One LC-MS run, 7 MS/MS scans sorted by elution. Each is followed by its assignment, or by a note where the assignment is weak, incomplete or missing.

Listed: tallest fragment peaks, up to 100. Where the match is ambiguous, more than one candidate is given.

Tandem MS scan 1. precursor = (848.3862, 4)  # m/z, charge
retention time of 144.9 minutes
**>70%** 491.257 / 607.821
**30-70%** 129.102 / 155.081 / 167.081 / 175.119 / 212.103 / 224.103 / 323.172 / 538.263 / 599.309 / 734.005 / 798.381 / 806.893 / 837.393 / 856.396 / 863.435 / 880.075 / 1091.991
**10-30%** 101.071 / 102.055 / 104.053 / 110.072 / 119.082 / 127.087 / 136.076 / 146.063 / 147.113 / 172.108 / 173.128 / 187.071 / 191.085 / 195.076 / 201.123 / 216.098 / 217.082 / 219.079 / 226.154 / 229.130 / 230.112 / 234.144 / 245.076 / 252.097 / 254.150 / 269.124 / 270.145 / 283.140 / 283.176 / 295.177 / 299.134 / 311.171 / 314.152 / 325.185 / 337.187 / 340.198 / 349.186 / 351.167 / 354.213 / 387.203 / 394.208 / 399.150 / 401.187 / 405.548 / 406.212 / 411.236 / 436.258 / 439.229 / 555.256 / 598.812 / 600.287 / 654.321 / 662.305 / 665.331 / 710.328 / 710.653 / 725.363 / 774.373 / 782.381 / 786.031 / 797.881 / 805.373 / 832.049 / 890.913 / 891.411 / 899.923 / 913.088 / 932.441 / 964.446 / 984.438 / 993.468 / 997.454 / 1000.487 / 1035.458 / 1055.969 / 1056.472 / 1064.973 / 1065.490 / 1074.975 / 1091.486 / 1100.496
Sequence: MSIS[+79.9663]PGVAGPGGVAGSGEGEPGEDAGRRPADTQSR selected as M+1
How sure: 95%
Close rivals: none found
Modifications: phosphorylation on S4; Intensity explained: 65%; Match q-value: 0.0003; Organism: Homo sapiens
Matched peaks:
- 175.119: y1
- 491.257: y4
- 774.373: y7
- 607.821: y11++
- 405.548: y11+++
- 665.331: y12++
- 806.893: y15++
- 538.263: y15+++
- 899.923: y17++
- 600.287: y17+++
- 964.446: y18++
- 662.305: y19+++
- 1064.973: y21++
- 710.328: y21+++
- 1100.496: y22++
- 734.005: y22+++
- 786.031: y24+++
- 837.393: y26+++
- 856.396: y27+++
- 880.075: y28+++
- 913.088: y29+++
- 219.079: b2
- 598.812: y11-H2O++
- 599.309: y11-NH3++
- 797.881: y15-H2O++
- 798.381: y15-NH3++
- 890.913: y17-H2O++
- 891.411: y17-NH3++
- 984.438: y19-NH3++
- 1055.969: y21-H2O++
- 1056.472: y21-NH3++
- 1091.486: y22-H2O++
- 1091.991: y22-NH3++
- 314.152: b3-H2O
- 401.187: b4-H3PO4
- 555.256: b6-H3PO4
- 654.321: b7-H3PO4
- 725.363: b8-H3PO4
- 782.381: b9-H3PO4
- 993.468: b12-H3PO4
- 191.085: a2
- 127.087: int PG-CO
- 155.081: int PG
- 173.128: int SI-CO
- 187.071: int GE
- 201.123: int SI
- 212.103: int GPG
- 216.098: int QS
- 217.082: int DT
- 230.112: int TQ
- 245.076: int ED
- 254.150: int PGV
- 269.124: int GPGG
- 283.140: int AGPG
- 311.171: int PGGV
- 325.185: int PGVA
- 399.150: int PGED
- 439.229: int PGGVAG
- 101.071: Imm-Q
- 102.055: Imm-E
- 104.053: Imm-M

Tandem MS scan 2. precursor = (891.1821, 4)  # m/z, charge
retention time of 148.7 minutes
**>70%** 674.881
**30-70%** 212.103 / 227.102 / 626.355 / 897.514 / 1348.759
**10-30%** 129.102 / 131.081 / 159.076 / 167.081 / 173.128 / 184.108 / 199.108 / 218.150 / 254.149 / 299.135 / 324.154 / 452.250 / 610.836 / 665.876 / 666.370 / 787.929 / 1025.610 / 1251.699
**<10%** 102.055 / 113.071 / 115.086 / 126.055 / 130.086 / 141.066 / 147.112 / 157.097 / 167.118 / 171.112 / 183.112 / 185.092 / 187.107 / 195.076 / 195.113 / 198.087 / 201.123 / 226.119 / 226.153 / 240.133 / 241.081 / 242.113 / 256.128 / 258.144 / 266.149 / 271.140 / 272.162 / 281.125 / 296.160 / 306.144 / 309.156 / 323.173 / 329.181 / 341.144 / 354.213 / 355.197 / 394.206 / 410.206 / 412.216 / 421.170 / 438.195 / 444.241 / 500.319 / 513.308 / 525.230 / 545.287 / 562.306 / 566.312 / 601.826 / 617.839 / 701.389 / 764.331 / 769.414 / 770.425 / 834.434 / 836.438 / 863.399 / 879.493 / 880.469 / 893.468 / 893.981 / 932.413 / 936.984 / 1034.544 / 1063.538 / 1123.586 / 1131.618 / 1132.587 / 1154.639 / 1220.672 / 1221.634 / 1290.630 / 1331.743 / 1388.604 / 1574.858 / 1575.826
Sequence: ASLGTGTAS[+79.9663]PRTSLEVS[+79.9663]PNPEPPEKPVRTPEAK selected as M+1
How sure: 20%
Close rivals: ASLGTGTAS[+79.9663]PRTS[+79.9663]LEVSPNPEPPEKPVRTPEAK selected as M+1 (15%); ASLGT[+79.9663]GTAS[+79.9663]PRTSLEVSPNPEPPEKPVRTPEAK selected as M+1 (10%); ASLGTGT[+79.9663]AS[+79.9663]PRTSLEVSPNPEPPEKPVRTPEAK selected as M+1 (10%)
The peaks do not settle the modification site.
Matched peaks (first sequence):
- 147.112: y1
- 218.150: y2
- 444.241: y4
- 545.287: y5
- 701.389: y6
- 897.514: y8
- 1025.610: y9
- 513.308: y9++
- 1154.639: y10
- 1251.699: y11
- 626.355: y11++
- 1348.759: y12
- 674.881: y12++
- 1574.858: y14
- 787.929: y14++
- 893.468: y16++
- 159.076: b2
- 272.162: b3
- 329.181: b4
- 129.102: y1-H2O
- 130.086: y1-NH3
- 201.123: y2-NH3
- 879.493: y8-H2O
- 617.839: y11-NH3++
- 1331.743: y12-NH3
- 665.876: y12-H2O++
- 666.370: y12-NH3++
- 836.438: y15-NH3++
- 141.066: b2-H2O
- 254.149: b3-H2O
- 412.216: b5-H2O
- 131.081: a2
- 167.118: int PP-CO
- 171.112: int LG
- 184.108: int PN-CO
- 195.113: int PP
- 199.108: int TP
- 212.103: int PN
- 226.153: int KP
- 227.102: int PE
- 240.133: int EK-H2O
- 258.144: int EK
- 306.144: int PEP-H2O
- 309.156: int PNP
- 324.154: int PEP
- 341.144: int NPE
- 355.197: int PEK
- 438.195: int PNPE
- 452.250: int PPEK
- 102.055: Imm-E

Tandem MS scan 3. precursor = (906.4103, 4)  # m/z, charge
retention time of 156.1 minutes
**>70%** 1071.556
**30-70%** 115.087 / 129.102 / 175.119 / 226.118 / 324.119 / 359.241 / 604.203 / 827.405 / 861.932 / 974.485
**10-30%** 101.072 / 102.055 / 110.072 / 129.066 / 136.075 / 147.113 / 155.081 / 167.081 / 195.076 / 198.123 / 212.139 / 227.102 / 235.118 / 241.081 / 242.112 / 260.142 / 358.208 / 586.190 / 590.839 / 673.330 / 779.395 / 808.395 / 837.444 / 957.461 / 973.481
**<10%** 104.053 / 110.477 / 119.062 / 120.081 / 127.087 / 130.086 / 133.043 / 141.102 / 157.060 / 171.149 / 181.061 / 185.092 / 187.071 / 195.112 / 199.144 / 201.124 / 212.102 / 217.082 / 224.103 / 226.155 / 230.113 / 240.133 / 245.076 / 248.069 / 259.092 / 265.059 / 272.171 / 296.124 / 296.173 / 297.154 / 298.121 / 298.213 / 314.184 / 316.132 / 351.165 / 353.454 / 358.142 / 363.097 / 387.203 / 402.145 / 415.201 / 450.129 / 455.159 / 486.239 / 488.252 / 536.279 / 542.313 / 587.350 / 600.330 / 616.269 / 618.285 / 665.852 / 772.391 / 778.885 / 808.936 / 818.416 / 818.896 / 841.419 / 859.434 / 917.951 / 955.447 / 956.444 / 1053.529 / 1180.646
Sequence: KTQPSMVSNPGSC[+57.0215]SDPQPS[+79.9663]PEMKPHSYLDAIR selected as M+1
How sure: 90%
Close rivals: none found
Modifications: carbamidomethylation on C13 and phosphorylation on S19; Intensity explained: 44%; Organism: Homo sapiens
Matched peaks:
- 175.119: y1
- 359.241: y3
- 587.350: y5
- 837.444: y7
- 1071.556: y9
- 536.279: y9++
- 600.330: y10++
- 665.852: y11++
- 778.885: y13++
- 358.208: b3
- 673.330: b6
- 772.391: b7
- 859.434: b8
- 973.481: b9
- 957.461: y8-NH3
- 1053.529: y9-H2O
- 861.932: y15-H3PO4++
- 974.485: y17-H3PO4++
- 212.139: b2-H2O
- 841.419: b8-H2O
- 956.444: b9-NH3
- 224.103: int PGS-H2O
- 242.112: int PGS
- 298.121: int PSM-H2O
- 316.132: int PSM
- 358.142: int PEM
- 363.097: int C[+57.0215]SD
- 402.145: int PGSC[+57.0215]
- 415.201: int PSMV
- 450.129: int SC[+57.0215]SD
- 486.239: int PEMK
- 604.203: int PGSC[+57.0215]SD
- 101.072: Imm-Q
- 102.055: Imm-E
- 104.053: Imm-M
- 110.072: Imm-H
- 133.043: Imm-C(cam)
- 136.075: Imm-Y

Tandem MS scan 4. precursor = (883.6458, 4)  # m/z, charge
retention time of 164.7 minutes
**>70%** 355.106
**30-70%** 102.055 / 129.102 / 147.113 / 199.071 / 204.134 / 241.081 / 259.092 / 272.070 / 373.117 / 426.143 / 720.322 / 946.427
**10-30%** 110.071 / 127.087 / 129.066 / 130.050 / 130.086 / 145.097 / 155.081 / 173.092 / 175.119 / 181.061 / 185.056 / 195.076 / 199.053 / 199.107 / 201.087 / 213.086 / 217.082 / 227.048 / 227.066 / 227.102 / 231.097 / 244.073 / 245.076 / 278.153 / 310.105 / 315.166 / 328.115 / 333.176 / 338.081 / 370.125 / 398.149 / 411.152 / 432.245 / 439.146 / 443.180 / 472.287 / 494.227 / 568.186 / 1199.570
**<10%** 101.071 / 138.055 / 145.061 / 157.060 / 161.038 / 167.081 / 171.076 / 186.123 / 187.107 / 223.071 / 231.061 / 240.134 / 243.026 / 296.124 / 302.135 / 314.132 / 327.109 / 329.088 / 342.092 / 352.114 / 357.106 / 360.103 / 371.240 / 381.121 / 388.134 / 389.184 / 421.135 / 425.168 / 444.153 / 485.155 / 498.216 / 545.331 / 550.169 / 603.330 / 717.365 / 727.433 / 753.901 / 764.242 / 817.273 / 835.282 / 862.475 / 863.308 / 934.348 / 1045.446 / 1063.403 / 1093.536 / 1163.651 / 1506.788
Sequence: LTRYS[+79.9663]QGDDDGSSSSGGSSVAGSQSTLFKDSPLR selected as M+2
How sure: 20%
Close rivals: LTRY[+79.9663]SQ[+0.9840]GDDDGSSSSGGSSVAGSQSTLFKDSPLR selected as M+1 (5%); LTRY[+79.9663]SQGDDDGSSSSGGSSVAGSQSTLFKDSPLR selected as M+2 (5%)
Matched peaks (first sequence):
- 175.119: y1
- 472.287: y4
- 862.475: y7
- 1506.788: y14
- 753.901: y14++
- 371.240: b3
- 186.123: b3++
- 603.330: b5-H3PO4
- 101.071: Imm-Q

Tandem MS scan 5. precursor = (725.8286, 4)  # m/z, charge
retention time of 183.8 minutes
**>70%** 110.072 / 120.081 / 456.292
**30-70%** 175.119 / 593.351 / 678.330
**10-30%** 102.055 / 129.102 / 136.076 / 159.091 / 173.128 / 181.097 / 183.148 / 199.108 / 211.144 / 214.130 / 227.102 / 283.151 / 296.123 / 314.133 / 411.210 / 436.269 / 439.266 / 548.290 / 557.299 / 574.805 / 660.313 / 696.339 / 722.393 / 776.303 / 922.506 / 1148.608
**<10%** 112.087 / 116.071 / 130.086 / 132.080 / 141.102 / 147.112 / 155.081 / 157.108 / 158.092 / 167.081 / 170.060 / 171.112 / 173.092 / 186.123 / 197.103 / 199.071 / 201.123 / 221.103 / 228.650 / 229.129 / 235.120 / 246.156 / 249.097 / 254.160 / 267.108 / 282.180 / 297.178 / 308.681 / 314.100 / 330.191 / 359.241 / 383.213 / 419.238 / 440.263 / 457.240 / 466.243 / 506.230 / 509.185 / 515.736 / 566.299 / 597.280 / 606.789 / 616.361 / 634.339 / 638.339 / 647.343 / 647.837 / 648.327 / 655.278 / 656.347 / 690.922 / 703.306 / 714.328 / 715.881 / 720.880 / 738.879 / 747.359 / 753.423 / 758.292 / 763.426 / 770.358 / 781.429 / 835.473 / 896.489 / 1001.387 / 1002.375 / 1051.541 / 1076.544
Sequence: RGS[+79.9663]QPST[+79.9663]PRLS[+79.9663]PTFPESIEHPLAR
How sure: 60%
Close rivals: RGS[+79.9663]QPS[+79.9663]TPRLS[+79.9663]PTFPESIEHPLAR (25%); RGS[+79.9663]QPSTPRLS[+79.9663]PT[+79.9663]FPESIEHPLAR (5%)
The peaks do not settle the modification site.
Organism: Homo sapiens
Matched peaks (first sequence):
- 175.119: y1
- 246.156: y2
- 359.241: y3
- 456.292: y4
- 228.650: y4++
- 593.351: y5
- 297.178: y5++
- 722.393: y6
- 835.473: y7
- 922.506: y8
- 1051.541: y9
- 1148.608: y10
- 574.805: y10++
- 466.243: y12+++
- 214.130: b2
- 509.185: b4
- 157.108: y1-H2O
- 158.092: y1-NH3
- 229.129: y2-NH3
- 439.266: y4-NH3
- 566.299: y10-NH3++
- 738.879: y13-NH3++
- 197.103: b2-NH3
- 283.151: b3-H3PO4
- 411.210: b4-H3PO4
- 776.303: b7-H3PO4
- 655.278: b11-H3PO4++
- 171.112: int PT-CO
- 173.128: int SI-CO
- 181.097: int PT-H2O
- 183.148: int PL-CO
- 199.108: int PT
- 201.123: int SI
- 211.144: int PL
- 227.102: int PE
- 235.120: int HP
- 249.097: int EH-H2O
- 254.160: int PR
- 267.108: int EH
- 282.180: int PLA
- 296.123: int PES-H2O
- 314.133: int PES
- 419.238: int HPLA
- 102.055: Imm-E
- 110.072: Imm-H
- 112.087: Imm-R-NH3
- 120.081: Imm-F

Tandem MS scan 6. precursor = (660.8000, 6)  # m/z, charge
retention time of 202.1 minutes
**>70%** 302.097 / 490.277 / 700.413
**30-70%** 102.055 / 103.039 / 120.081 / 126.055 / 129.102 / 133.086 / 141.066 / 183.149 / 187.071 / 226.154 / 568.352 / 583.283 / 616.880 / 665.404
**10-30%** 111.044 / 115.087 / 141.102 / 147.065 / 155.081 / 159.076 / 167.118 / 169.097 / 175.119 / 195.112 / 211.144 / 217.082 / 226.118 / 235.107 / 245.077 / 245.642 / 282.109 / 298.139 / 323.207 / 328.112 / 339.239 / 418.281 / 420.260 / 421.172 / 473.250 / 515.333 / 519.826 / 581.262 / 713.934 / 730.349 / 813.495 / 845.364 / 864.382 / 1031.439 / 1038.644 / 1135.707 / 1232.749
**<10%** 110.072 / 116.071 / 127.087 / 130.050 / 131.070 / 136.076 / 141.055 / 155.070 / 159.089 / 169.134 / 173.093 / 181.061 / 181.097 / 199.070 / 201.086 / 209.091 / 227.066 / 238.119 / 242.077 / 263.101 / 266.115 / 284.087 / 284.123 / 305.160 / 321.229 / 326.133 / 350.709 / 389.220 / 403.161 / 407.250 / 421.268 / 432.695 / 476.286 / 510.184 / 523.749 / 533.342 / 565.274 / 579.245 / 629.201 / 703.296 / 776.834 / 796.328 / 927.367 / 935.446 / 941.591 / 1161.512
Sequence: ADDFPVRDDPS[+79.9663]DVT[+79.9663]DEDEGPAEPPPPPKLPLPAFR selected as M+1
How sure: 90%
Close rivals: none found
Modifications: phosphorylation on S11 and phosphorylation on T14; Intensity explained: 70%; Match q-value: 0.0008; Organism: Homo sapiens
Matched peaks:
- 175.119: y1
- 490.277: y4
- 245.642: y4++
- 700.413: y6
- 350.709: y6++
- 813.495: y7
- 407.250: y7++
- 941.591: y8
- 1038.644: y9
- 519.826: y9++
- 1135.707: y10
- 568.352: y10++
- 1232.749: y11
- 616.880: y11++
- 665.404: y12++
- 713.934: y13++
- 476.286: y13+++
- 187.071: b2
- 302.097: b3
- 1031.439: b9
- 305.160: y2-NH3
- 473.250: y4-NH3
- 284.087: b3-H2O
- 159.076: a2
- 127.087: int GP-CO
- 141.102: int PA-CO
- 155.081: int GP
- 167.118: int PP-CO
- 169.097: int PA
- 173.093: int AE-CO
- 183.149: int LP-CO
- 195.112: int PP
- 201.086: int AE
- 211.144: int LP
- 217.082: int DE-CO
- 226.118: int GPA
- 226.154: int PK
- 227.066: int DE-H2O
- 235.107: int DF-CO
- 245.077: int DE
- 263.101: int DF
- 266.115: int EGP-H2O
- 284.123: int EGP
- 298.139: int PAE
- 323.207: int PPK
- 328.112: int DDP
- 339.239: int PKL
- 389.220: int PPPP
- 420.260: int PPPK
- 533.342: int PPPKL
- 583.283: int PVRDD
- 102.055: Imm-E
- 120.081: Imm-F

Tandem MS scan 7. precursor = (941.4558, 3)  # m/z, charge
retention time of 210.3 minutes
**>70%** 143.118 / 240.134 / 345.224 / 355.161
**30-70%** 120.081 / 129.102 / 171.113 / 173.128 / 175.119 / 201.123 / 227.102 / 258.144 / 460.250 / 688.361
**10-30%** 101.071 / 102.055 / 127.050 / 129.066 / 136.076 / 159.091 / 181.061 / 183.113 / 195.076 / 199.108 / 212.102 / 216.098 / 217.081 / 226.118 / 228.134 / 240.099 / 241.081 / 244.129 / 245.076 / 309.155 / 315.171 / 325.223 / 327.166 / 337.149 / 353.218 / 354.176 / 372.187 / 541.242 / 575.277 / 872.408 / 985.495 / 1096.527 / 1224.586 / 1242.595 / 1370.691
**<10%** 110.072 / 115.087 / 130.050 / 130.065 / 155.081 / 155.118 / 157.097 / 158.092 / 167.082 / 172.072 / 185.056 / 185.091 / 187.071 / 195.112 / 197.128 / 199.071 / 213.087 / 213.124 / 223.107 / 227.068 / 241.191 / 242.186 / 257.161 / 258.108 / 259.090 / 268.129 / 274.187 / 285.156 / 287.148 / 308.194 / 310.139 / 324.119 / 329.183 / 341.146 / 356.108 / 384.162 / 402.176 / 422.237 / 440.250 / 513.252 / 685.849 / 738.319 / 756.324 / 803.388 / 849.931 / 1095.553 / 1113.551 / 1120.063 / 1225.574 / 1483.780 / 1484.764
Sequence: GISLNPEQWSQLKEQIS[+79.9663]DIDDAVR selected as M+1
How sure: 99%
Close rivals: none found
Modifications: phosphorylation on S17; Intensity explained: 66%; Organism: Homo sapiens
Matched peaks:
- 175.119: y1
- 274.187: y2
- 345.224: y3
- 460.250: y4
- 575.277: y5
- 688.361: y6
- 803.388: y7
- 171.113: b2
- 258.144: b3
- 158.092: y1-NH3
- 257.161: y2-NH3
- 872.408: y8-H3PO4
- 985.495: y9-H3PO4
- 1113.551: y10-H3PO4
- 1242.595: y11-H3PO4
- 1370.691: y12-H3PO4
- 685.849: y12-H3PO4++
- 1483.780: y13-H3PO4
- 849.931: y15-H3PO4++
- 240.134: b3-H2O
- 353.218: b4-H2O
- 143.118: a2
- 173.128: int IS-CO
- 183.113: int IS-H2O
- 187.071: int DA
- 199.108: int PE-CO
- 201.123: int IS
- 212.102: int NP
- 216.098: int SQ
- 227.102: int PE
- 228.134: int LN
- 240.099: int EQ-H2O
- 242.186: int LK
- 258.108: int EQ
- 329.183: int SQL
- 337.149: int PEQ-H2O
- 341.146: int NPE
- 355.161: int PEQ
- 402.176: int QWS
- 541.242: int PEQW
- 101.071: Imm-Q
- 102.055: Imm-E
- 159.091: Imm-W

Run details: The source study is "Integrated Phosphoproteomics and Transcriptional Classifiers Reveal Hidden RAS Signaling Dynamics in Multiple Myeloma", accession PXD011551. The sample derives from Homo sapiens. Recorded for this sample: health: multiple myeloma; strain: MM.1S; extract: phosphopeptide enrichment (Fe3+-IMAC). Protease used: trypsin. Fragmentation: HCD; instrument: Q Exactive Plus.